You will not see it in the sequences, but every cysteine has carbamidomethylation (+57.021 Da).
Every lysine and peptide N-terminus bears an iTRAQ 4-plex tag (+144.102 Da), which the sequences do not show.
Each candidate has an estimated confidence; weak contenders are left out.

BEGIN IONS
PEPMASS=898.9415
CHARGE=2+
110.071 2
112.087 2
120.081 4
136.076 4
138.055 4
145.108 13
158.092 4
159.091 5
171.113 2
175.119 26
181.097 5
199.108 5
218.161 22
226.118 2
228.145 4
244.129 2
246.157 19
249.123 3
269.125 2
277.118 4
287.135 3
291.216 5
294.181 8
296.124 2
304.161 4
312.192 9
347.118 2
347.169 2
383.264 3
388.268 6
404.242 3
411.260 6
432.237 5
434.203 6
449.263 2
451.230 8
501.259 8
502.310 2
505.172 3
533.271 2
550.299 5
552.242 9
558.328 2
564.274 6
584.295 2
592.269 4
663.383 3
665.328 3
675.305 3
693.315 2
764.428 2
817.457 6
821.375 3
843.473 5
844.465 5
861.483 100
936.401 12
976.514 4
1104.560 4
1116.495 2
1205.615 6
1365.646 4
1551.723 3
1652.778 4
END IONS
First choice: TWCTQDPTLVFER
Confidence: confident, 99%
Elemental formula: C77[13C]3H121N20[15N]O24S
Calculated mass: 1795.8685 Da
Precursor mass error: -0.0 ppm
Intensity explained: 81%
Cleavages seen: 12 of 12
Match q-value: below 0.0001
Source protein: Bcl-2-like protein 15 (Bcl2l15, Q08ED0)
Position in protein: 102-114
Residues the ladder does not order: none
Explained peaks:
m/z 112.087: imm R-NH3
m/z 120.081: imm F
m/z 145.108: intact tag
m/z 158.092: y1-NH3
m/z 159.091: imm W
m/z 171.113: int. PT-CO
m/z 175.119: y1
m/z 181.097: int. PT-H2O
m/z 199.108: int. PT
m/z 218.161: a1
m/z 246.157: b1
m/z 249.123: int. FE-CO
m/z 277.118: int. FE
m/z 287.135: y2-NH3
m/z 294.181: int. PTL-H2O
m/z 304.161: y2
m/z 312.192: int. PTL
m/z 347.118: int. WC
m/z 404.242: a2
m/z 411.260: int. PTLV
m/z 432.237: b2
m/z 434.203: y3-NH3
m/z 451.230: y3
m/z 505.172: int. CTQD
m/z 533.271: y4-NH3
m/z 550.299: y4
m/z 558.328: int. PTLVF
m/z 564.274: a3
m/z 592.269: b3
m/z 663.383: y5
m/z 675.305: b4-H2O
m/z 693.315: b4
m/z 764.428: y6
m/z 821.375: b5
m/z 843.473: y7-H2O
m/z 861.483: y7
m/z 936.401: b6
m/z 976.514: y8
m/z 1104.560: y9
m/z 1116.495: b8-H2O
m/z 1205.615: y10
m/z 1365.646: y11
m/z 1551.723: y12

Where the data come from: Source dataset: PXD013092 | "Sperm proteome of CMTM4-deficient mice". Organism of origin: Mus musculus. Recorded for this sample: material: sperm; itraq mix: Cmtm4 knockout and wild type. For digestion, trypsin was used. Instrument = Q Exactive.